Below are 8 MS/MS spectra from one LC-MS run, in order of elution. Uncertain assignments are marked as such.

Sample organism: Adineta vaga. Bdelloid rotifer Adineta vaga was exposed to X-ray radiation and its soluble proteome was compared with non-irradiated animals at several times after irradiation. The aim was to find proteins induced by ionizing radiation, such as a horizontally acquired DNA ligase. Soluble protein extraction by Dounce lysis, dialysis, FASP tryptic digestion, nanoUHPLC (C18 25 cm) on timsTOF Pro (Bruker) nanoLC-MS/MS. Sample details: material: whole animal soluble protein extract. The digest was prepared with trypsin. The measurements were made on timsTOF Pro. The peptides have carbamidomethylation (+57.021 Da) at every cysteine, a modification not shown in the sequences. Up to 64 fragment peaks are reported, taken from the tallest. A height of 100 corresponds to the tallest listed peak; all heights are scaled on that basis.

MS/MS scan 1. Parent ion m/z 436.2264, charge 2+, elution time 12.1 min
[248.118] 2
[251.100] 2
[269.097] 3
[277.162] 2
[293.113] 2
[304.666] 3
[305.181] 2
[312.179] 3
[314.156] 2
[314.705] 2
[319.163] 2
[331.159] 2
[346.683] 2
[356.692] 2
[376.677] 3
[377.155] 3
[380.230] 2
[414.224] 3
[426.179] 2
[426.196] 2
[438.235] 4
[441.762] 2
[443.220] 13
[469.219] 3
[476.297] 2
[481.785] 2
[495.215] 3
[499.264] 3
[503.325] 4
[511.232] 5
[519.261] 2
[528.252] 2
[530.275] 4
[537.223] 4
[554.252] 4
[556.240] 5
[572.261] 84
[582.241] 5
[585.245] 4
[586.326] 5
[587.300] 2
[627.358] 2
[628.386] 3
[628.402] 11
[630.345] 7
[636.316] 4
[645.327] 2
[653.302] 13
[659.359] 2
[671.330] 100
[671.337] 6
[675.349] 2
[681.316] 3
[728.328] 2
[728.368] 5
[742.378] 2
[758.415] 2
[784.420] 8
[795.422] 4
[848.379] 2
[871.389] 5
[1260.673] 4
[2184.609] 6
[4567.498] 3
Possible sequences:
  SLVEMHR	95%
PTMs: none
Molecular formula: C36H62N12O11S
Bonds covered: 5 of 6
Peaks accounted for: {"y2+": 312.179, "y3+": 443.220, "y4+": 572.261, "y5+": 671.330, "y6+": 784.420, "y3-NH3+": 426.196, "y4-H2O+": 554.252}

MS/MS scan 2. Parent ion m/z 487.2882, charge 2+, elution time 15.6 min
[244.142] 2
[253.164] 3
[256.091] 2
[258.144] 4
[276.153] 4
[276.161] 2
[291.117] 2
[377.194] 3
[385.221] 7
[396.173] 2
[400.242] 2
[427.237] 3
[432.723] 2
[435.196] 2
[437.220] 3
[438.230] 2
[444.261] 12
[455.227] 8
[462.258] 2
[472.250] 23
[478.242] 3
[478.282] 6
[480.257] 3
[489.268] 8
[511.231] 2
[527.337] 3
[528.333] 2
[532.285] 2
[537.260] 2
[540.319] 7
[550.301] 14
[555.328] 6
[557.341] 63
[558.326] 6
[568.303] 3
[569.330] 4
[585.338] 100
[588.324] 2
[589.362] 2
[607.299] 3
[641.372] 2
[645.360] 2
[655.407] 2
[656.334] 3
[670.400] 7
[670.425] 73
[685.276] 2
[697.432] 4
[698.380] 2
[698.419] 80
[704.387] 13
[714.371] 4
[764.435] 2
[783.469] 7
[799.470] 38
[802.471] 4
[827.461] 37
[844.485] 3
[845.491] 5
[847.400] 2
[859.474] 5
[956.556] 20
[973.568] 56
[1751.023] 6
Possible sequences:
  LRDSLIEK	90%
PTMs: none
Molecular formula: C42H76N12O14
Bonds covered: 6 of 7
Peaks accounted for: {"y2+": 276.153, "y5+": 589.362, "y6+": 704.387, "b3+": 385.221, "b4+": 472.250, "b5+": 585.338, "b6+": 698.419, "b7+": 827.461, "y2-H2O+": 258.144, "b2-NH3+": 253.164, "b4-NH3+": 455.227, "b5-NH3+": 568.303, "a4+": 444.261, "a5+": 557.341, "a6+": 670.425, "a7+": 799.470, "prec-H2O++": 478.282, "prec+": 973.568}

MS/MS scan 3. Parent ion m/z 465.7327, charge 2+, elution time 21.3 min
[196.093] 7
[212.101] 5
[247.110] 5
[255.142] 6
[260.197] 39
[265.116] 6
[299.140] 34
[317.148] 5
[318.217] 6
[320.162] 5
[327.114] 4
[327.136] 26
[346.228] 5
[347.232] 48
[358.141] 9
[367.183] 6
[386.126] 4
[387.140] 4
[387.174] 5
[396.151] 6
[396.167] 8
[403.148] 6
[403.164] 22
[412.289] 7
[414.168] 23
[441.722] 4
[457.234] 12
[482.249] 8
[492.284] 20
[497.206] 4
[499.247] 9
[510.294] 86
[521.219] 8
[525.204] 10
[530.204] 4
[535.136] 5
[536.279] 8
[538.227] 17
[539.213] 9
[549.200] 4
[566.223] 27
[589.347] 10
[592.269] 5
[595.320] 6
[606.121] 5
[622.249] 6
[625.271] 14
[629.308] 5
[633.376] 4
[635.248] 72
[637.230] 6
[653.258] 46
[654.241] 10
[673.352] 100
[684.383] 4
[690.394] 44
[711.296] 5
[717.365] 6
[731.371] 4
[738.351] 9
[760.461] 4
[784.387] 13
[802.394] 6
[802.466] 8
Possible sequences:
  QEYYSIK	90%
PTMs: none
Molecular formula: C43H63N9O14
Bonds covered: 5 of 6
Peaks accounted for: {"y2+": 260.197, "y3+": 347.232, "y4+": 510.294, "y5+": 673.352, "y6+": 802.394, "y4-H2O+": 492.284, "y6-H2O+": 784.387, "b3-H2O+": 403.164, "b4-H2O+": 566.223, "b5-H2O+": 653.258, "b5-NH3+": 654.241, "int(YY-CO)": 299.140, "int(YY)": 327.136, "int(YYS)": 414.168}

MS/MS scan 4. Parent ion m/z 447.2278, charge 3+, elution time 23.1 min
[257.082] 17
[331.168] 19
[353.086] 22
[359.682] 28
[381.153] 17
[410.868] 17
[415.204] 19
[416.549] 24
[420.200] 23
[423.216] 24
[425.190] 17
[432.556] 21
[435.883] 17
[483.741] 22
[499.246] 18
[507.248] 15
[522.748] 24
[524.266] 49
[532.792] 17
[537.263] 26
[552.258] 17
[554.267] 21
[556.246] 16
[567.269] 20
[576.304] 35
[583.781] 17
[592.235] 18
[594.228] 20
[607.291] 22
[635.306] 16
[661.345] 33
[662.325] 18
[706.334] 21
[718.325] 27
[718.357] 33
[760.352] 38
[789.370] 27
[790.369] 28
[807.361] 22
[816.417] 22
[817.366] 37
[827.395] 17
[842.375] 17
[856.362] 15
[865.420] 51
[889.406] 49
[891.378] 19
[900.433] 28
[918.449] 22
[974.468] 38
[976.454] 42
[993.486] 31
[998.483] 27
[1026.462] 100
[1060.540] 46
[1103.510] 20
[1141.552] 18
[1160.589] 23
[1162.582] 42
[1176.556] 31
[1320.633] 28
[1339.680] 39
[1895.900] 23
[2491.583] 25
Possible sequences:
  KAFQFGHTFEK	75%
  other	25%
Peaks accounted for: {"y3+": 423.216, "y4+": 524.266, "y5++": 331.168, "y6+": 718.357, "y6++": 359.682, "y7+": 865.420, "y8+": 993.486, "b7+": 816.417, "y4-NH3+": 507.248, "y8-NH3+": 976.454, "b6-H2O+": 661.345, "b6-NH3+": 662.325, "b8-NH3+": 900.433, "b10-NH3+": 1176.556, "prec+": 1339.680}

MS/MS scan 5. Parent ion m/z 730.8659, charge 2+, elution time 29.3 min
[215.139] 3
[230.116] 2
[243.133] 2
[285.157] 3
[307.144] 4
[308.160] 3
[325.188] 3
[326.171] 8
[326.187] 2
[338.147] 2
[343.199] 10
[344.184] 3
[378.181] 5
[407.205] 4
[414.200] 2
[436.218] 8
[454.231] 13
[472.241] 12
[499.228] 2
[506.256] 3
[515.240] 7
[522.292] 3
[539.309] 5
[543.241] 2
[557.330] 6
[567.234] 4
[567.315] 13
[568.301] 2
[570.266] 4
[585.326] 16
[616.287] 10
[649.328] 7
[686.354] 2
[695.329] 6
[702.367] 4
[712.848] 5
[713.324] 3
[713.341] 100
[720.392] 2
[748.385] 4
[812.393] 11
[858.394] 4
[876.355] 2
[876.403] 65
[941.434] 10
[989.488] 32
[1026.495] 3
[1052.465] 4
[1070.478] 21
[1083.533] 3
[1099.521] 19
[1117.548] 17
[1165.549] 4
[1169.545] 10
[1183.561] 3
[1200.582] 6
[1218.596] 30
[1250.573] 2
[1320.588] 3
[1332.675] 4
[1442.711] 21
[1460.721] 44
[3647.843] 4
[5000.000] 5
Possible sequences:
  LTEQIHSSTTTDK	85%
  other	15%
PTMs: none
Molecular formula: C60H101N17O25
Bonds covered: 4 of 12
Peaks accounted for: {"y8+": 876.403, "y9+": 989.488, "y10+": 1117.548, "b2+": 215.139, "b3+": 344.184, "b4+": 472.241, "b5+": 585.326, "y8-H2O+": 858.394, "y10-H2O+": 1099.521, "b3-H2O+": 326.171, "b4-H2O+": 454.231, "b5-H2O+": 567.315, "b5-NH3+": 568.301, "a5+": 557.330, "prec+": 1460.721}

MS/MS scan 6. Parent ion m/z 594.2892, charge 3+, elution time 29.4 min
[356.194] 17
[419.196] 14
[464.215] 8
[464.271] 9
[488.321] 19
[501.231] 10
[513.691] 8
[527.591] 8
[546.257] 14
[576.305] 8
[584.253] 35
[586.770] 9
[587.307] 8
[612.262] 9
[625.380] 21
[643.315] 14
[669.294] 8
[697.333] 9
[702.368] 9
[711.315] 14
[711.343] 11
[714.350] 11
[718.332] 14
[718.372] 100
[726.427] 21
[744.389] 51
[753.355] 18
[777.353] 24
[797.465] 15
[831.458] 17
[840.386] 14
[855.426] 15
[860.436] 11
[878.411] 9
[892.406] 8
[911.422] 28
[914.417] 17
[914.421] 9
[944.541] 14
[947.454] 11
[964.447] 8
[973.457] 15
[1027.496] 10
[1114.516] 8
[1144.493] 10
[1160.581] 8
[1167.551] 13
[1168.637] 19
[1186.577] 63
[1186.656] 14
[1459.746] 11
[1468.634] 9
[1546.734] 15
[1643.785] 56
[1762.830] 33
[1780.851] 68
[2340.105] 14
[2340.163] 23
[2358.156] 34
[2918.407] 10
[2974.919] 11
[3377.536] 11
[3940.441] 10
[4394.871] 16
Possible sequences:
  HPSDFVALHCQEVGGK	85%
  other	15%
PTMs: only the fixed ones
Molecular formula: C77H117N23O24S
Bonds covered: 7 of 15
Peaks accounted for: {"y7+": 777.353, "y8+": 914.417, "y9+": 1027.496, "y14+": 1546.734, "y15+": 1643.785, "b5+": 584.253, "b12++": 711.315, "prec+": 1780.851}

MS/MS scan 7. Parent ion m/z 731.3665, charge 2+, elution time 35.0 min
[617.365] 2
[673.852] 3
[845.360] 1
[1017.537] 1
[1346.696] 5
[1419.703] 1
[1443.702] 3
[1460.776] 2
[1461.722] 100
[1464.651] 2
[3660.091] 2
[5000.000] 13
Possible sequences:
  DISEERDESILR	90%
PTMs: none
Molecular formula: C59H100N18O25
Bonds covered: 3 of 11
Peaks accounted for: {"y5+": 617.365, "y8+": 1017.537, "y11+": 1346.696, "y11++": 673.852, "b7+": 845.360, "prec+": 1461.722}

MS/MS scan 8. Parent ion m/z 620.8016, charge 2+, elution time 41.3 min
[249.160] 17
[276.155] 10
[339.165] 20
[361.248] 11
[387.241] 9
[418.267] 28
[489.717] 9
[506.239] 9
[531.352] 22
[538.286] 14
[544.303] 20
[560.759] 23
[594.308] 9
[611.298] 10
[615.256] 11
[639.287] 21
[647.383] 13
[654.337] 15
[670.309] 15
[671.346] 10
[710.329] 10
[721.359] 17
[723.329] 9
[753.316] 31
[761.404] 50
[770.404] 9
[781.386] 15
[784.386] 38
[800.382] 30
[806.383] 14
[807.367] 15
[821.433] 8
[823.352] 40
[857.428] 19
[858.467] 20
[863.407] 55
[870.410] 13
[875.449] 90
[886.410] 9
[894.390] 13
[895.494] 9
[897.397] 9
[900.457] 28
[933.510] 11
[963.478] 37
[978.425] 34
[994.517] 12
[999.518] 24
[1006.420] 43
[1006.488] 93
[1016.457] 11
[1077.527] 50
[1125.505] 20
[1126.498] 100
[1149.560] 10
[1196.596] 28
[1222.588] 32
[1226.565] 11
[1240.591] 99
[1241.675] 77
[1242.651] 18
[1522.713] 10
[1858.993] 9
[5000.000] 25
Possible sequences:
  YAMNDDIGTLK	99%
PTMs: none
Molecular formula: C53H85N13O19S
Bonds covered: 7 of 10
Peaks accounted for: {"y3+": 361.248, "y4+": 418.267, "y5+": 531.352, "y7+": 761.404, "y8+": 875.449, "y9+": 1006.488, "y10+": 1077.527, "prec+": 1240.591}